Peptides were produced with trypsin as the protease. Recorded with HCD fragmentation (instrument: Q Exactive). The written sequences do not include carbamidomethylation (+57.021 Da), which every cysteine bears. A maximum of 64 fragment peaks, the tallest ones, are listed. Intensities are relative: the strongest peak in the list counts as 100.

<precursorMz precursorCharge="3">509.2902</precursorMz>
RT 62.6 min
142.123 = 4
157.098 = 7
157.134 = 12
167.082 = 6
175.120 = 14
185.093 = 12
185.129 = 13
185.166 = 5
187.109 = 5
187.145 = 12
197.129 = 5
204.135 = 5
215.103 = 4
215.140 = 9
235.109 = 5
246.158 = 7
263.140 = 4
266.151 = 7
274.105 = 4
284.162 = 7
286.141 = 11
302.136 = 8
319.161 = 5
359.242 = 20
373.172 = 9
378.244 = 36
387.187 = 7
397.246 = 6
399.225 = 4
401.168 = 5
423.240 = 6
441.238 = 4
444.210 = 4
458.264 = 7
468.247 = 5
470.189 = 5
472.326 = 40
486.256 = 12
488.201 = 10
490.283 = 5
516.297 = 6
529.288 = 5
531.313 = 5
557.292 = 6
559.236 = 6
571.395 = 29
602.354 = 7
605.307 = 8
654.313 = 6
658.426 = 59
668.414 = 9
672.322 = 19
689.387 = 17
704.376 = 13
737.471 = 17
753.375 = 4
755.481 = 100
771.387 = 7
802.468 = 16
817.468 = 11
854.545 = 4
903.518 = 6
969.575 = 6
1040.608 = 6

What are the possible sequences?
{"LASDVADVPSVIIAR": "99%"}

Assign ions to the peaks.
175.12 y1, 246.16 y2, 359.24 y3, 472.33 y4, 571.40 y5, 658.43 y6, 755.48 y7, 378.24 y7²⁺, 854.55 y8, 969.58 y9, 1040.61 y10, 185.13 b2, 387.19 b4, 486.26 b5, 557.29 b6, 672.32 b7, 771.39 b8, 737.47 y7-H2O, 468.25 b5-H2O, 654.31 b7-H2O, 753.38 b8-H2O, 157.13 a2, 458.26 a5, 157.10 int PS-CO, 167.08 int PS-H2O, 185.09 int PS, 187.11 int SV, 197.13 int VP, 215.10 int DV, 266.15 int VPS-H2O, 274.11 int ASD, 284.16 int VPS, 286.14 int DVA, 302.14 int SDV, 373.17 int ASDV, 397.25 int PSVI, 401.17 int DVAD

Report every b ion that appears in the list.
b2, b4, b5, b6, b7 and b8.

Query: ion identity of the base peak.
m/z 755.481, ion y7, the last 7 residues (PSVIIAR), charge 1+.